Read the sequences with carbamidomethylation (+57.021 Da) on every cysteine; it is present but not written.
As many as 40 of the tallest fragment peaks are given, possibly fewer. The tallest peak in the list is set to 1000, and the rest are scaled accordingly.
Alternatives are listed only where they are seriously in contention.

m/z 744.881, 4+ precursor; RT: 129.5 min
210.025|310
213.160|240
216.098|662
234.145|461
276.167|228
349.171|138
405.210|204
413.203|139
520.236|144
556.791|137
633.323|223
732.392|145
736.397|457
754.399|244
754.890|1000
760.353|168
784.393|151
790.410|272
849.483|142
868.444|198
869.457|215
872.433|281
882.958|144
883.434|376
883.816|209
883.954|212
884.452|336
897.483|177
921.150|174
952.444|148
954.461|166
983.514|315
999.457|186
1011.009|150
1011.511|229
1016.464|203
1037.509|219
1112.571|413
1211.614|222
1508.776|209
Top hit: SQLGDRLNVEVDAAPTVDLNHVLN(deam)ETR
Confidence in the match: almost certain
Mods: deamidation on N24
Molecular formula: C125H206N38O46
Monoisotopic mass: 2975.4948 Da
Explained intensity: 53%
Backbone bonds with an ion: 13 of 26
Neutral mass: 2975.495 Da
Residues whose order the peaks leave open: S1-Q2, L3-N8, D12-A13, P15-N20, T26-R27
Assignments: 213.160: int. VL, 216.098: b2, 276.167: y2, 405.210: y3, 413.203: int. PTVD, 520.236: y4, 556.791: b10^2, 633.323: y5, 732.392: y6, 754.890: y13^2, 790.410: y14^2, 869.457: y7, 883.434: y16^2, 884.452: b8, 921.150: y25^3, 983.514: b9, 1112.571: b10, 1508.776: y13

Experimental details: Species listed for the study: Homo sapiens and Mus musculus. Cleaved with trypsin. The mass spectrometer used for acquisition was Q Exactive.